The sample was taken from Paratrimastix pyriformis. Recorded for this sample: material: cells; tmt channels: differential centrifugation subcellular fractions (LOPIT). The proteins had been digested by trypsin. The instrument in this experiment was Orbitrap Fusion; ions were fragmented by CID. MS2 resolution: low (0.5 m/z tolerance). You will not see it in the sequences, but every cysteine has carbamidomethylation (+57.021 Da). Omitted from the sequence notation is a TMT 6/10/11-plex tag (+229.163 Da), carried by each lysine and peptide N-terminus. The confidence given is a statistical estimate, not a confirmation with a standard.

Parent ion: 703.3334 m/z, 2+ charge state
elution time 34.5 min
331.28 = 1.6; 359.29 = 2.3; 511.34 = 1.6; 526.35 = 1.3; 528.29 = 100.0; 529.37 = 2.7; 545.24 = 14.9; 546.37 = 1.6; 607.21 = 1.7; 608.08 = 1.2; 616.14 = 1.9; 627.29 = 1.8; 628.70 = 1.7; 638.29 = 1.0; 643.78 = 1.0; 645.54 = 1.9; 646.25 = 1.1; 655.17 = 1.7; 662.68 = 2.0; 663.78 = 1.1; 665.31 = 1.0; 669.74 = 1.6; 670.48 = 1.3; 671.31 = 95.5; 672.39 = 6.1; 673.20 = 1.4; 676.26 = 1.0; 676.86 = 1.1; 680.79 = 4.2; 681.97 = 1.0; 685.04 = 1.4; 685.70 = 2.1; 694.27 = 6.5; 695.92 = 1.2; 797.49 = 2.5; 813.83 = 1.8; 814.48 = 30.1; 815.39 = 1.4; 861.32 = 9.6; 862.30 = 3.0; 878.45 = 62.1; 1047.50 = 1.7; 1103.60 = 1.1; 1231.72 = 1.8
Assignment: EADAM(+15.99)DPQQR
Match probability: 0.99
Molecular formula: C53[13C]4H93N16[15N]O22S
Theoretical neutral mass: 1404.6506 Da
Precursor mass error: +1.1 ppm
Share of listed intensity explained: 53%
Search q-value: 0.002
Protein match: Narbonolide/10-deoxymethynolide synthase PikA1 (PAPYR_8948, A0ABQ8U9J5)
Neutral mass: 1404.652 Da
Order not fixed by the main ion series: A2-D3, A4-D6, P7-R10
Labelled peaks:
b1	359.29
y4	528.29
y4 M+1	529.37
b3	545.24
b3 M+1	546.37
parent-H2O++	694.27
y7	861.32
y7 M+1	862.30
b6	878.45